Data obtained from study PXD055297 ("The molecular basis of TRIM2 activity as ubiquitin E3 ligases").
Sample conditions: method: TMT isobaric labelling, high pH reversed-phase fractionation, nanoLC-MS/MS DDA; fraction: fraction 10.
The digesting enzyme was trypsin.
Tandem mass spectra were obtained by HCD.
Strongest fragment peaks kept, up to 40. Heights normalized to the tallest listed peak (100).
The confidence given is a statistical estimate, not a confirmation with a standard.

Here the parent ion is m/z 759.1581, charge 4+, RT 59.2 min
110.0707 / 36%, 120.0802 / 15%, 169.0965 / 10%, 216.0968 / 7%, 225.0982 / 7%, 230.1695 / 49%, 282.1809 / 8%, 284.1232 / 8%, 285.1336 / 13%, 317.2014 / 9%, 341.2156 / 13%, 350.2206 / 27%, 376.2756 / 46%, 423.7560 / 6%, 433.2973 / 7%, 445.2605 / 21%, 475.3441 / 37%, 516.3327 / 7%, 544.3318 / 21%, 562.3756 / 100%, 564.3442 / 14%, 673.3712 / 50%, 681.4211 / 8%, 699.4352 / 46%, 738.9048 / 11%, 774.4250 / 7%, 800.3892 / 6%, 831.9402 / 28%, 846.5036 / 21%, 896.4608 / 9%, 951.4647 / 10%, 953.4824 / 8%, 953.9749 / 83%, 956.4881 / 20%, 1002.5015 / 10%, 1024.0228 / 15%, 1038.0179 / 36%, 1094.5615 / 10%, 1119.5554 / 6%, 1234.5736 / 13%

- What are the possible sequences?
  1. [+229.1629]-SQVEPADYK[+229.1629]ADEDPALFHSVK[+229.1629]: 99%

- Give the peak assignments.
  110.0707 -> immonium H, 120.0802 -> immonium F, 169.0965 -> internal PA, 225.0982 -> internal HS, 230.1695 -> intact tag, 282.1809 -> internal PAL, 284.1232 -> internal PAD, 285.1336 -> internal FH, 317.2014 -> b1, 341.2156 -> y4-18(2+), 350.2206 -> y4(2+), 376.2756 -> y1, 423.7560 -> y5(2+), 445.2605 -> b2, 475.3441 -> y2, 516.3327 -> a3, 544.3318 -> b3, 562.3756 -> y3, 564.3442 -> y8(2+), 673.3712 -> b4, 681.4211 -> y4-18, 699.4352 -> y4, 738.9048 -> b9(2+), 774.4250 -> b10(2+), 831.9402 -> b11(2+), 846.5036 -> y5, 896.4608 -> b12(2+), 953.9749 -> b13(2+), 956.4881 -> b7, 1002.5015 -> b14(2+), 1038.0179 -> b15(2+), 1094.5615 -> b16(2+), 1119.5554 -> b8

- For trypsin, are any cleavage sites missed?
  Uncut after K9; total 1.

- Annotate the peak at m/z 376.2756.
  m/z 376.2756 is identified as y1, representing the last residue (K), charge 1+.

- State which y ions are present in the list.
  y1, y2, y3, y4, y5 and y8.